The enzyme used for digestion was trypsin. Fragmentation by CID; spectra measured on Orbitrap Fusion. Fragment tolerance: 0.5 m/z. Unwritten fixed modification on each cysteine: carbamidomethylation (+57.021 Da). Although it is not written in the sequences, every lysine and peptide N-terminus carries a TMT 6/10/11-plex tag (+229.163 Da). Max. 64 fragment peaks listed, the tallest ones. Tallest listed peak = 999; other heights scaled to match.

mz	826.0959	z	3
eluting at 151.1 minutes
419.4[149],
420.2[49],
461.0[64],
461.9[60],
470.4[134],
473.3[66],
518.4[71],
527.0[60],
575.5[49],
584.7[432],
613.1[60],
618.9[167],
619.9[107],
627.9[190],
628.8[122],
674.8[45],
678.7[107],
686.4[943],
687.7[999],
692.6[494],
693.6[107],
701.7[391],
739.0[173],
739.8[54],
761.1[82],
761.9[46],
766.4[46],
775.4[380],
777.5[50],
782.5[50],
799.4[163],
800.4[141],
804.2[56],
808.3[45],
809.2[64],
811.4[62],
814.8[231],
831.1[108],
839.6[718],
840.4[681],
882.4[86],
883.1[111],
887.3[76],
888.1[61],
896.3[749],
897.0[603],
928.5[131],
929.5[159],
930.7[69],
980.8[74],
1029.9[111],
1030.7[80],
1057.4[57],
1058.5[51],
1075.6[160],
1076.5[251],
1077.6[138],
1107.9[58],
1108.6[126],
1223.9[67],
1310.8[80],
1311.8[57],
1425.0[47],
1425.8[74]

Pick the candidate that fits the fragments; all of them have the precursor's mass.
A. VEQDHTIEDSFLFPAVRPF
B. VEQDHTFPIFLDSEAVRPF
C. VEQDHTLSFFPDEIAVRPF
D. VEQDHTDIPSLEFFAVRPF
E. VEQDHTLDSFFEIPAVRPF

(E)
Number of matched b and y ions: 12 for A, 8 for B, 10 for C, 9 for D and 17 for E.

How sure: 99%
Annotated peaks: 419.4 (y3), 470.4 (b6 2+), 518.4 (y4), 527.0 (b7 2+), 584.7 (b8 2+), 618.9 (b9-H2O 2+), 627.9 (b9 2+), 686.4 (y6), 692.6 (b10-H2O 2+), 701.7 (b10 2+), 739.0 (b17 3+), 782.5 (y7-NH3), 799.4 (y7), 839.6 (b12 2+), 896.3 (b13 2+), 928.5 (y8), 1029.9 (b16 2+), 1075.6 (y9), 1107.9 (b17 2+)